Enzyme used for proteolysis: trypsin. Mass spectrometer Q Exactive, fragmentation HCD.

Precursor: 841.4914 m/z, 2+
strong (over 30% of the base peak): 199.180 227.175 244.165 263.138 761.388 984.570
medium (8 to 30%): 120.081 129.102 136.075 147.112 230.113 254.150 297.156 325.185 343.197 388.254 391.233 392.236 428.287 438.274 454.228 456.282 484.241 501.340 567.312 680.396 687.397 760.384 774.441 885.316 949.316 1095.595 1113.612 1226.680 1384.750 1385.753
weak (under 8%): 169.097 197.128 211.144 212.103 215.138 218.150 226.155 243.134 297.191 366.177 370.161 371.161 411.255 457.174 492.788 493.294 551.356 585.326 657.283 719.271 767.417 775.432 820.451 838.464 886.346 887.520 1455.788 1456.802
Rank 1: LLAGTLEPLSGEIGLAK
Confidence in the match: confident
Modified residues: none
Molecular formula: C76H132N18O24
Share of listed intensity explained: 52%
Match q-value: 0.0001
Measured neutral mass: 1680.968 Da
Order taken from the database: G4-T5, G11-E12, G14-L15
Identified fragments: 129.102 y1-H2O+; 147.112 y1+; 197.128 internal TL-H2O; 199.180 a2+; 211.144 internal PL; 212.103 internal AGT-H2O; 215.138 internal TL; 218.150 y2+; 227.175 b2+; 230.113 internal AGT; 243.134 internal LE; 343.197 internal LAGT; 388.254 y4+; 428.287 a5+; 438.274 b5-H2O+; 456.282 b5+; 484.241 internal PLSGE; 492.788 y10++; 501.340 y5+; 551.356 b6-H2O+; 680.396 b7-H2O+; 687.397 y7+; 774.441 y8+; 887.520 y9+; 984.570 y10+; 1095.595 y11-H2O+; 1113.612 y11+; 1226.680 y12+; 1384.750 y14+; 1385.753 y14+ M+1; 1455.788 y15+; 1456.802 y15+ M+1